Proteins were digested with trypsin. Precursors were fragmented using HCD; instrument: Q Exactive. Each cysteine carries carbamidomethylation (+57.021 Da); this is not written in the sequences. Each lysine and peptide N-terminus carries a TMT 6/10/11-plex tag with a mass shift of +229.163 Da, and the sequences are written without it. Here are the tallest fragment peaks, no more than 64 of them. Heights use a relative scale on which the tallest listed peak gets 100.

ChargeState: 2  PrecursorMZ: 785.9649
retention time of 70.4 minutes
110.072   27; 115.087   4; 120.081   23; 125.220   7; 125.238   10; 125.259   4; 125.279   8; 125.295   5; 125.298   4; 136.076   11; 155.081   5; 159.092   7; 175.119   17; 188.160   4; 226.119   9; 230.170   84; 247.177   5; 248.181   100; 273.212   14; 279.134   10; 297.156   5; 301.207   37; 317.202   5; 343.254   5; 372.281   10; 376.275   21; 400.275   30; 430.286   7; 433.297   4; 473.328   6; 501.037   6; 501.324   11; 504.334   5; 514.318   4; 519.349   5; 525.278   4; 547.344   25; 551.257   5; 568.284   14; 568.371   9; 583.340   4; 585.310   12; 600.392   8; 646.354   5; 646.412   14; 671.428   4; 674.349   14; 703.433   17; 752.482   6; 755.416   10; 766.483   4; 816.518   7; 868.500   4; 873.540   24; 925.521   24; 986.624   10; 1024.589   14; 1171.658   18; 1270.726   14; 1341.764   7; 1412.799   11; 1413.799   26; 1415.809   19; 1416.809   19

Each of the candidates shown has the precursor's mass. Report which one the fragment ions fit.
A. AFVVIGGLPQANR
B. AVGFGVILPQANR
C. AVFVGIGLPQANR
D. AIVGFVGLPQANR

AVFVGIGLPQANR, option C.

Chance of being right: 99%
Peak identities: 120.081 immonium F | 175.119 y_1 | 230.170 cleaved tag | 273.212 a_1 | 297.156 internal PQA | 301.207 b_1 | 372.281 a_2 | 400.275 b_2 | 519.349 a_3 | 547.344 b_3 | 568.284 y_5-17 | 585.310 y_5 | 646.412 b_4 | 703.433 b_5 | 755.416 y_7 | 816.518 b_6 | 868.500 y_8 | 873.540 b_7 | 925.521 y_9 | 986.624 b_8 | 1024.589 y_10 | 1171.658 y_11 | 1270.726 y_12